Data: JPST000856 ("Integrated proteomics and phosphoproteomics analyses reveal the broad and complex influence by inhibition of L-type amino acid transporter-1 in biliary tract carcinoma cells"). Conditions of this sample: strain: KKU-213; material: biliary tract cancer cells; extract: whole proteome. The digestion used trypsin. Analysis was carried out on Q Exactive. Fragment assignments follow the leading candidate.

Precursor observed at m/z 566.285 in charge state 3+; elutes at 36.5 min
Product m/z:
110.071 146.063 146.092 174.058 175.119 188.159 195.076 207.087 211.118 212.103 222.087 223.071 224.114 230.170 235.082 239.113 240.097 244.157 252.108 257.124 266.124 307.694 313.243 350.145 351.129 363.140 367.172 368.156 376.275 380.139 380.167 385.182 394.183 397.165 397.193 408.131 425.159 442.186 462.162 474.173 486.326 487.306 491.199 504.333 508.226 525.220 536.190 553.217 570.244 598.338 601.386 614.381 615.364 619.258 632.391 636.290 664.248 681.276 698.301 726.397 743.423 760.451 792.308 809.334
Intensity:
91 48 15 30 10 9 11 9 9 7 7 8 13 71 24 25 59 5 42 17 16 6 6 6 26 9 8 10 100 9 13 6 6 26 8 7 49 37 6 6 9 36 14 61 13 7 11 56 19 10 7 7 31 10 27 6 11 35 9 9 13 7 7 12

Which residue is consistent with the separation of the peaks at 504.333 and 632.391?
The gap equals 128.058 and corresponds to glutamine (Q), which has a residue mass of 128.059.

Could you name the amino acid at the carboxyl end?
K = lysine.

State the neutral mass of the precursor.
Take the m/z, subtract 1.00728, multiply what remains by 3, and you get 1695.833 Da.

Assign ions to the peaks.
y1: 376.28
y2: 504.33
y3: 632.39
y4: 760.45
b1: 174.06
b3: 425.16
b4: 553.22
b5: 681.28
b6: 809.33
y2-H2O: 486.33
y2-NH3: 487.31
y2-NH3 2+: 244.16
y3-H2O: 614.38
y3-NH3: 615.36
y4-NH3: 743.42
b3-NH3: 408.13
b4-NH3: 536.19
b5-NH3: 664.25
b6-NH3: 792.31
a1: 146.06
a3: 397.17
a4: 525.22
internal NH-CO: 224.11
internal NH: 252.11
internal QQ: 257.12
internal HQ: 266.12
internal NHQ: 380.17
internal QQQ: 385.18
internal HQQ: 394.18
internal NHQQ: 508.23
Imm-H: 110.07
whole tag: 230.17

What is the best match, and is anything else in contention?
(ac)-MNHQQQQQQQK(tmt)
Certainty: high, 99%
Could also be: none

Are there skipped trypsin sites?
Count: 0.

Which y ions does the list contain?
y1, y2, y3 and y4.

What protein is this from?
Ubiquitin carboxyl-terminal hydrolase 7 (USP7, Q93009), residues 1 to 11.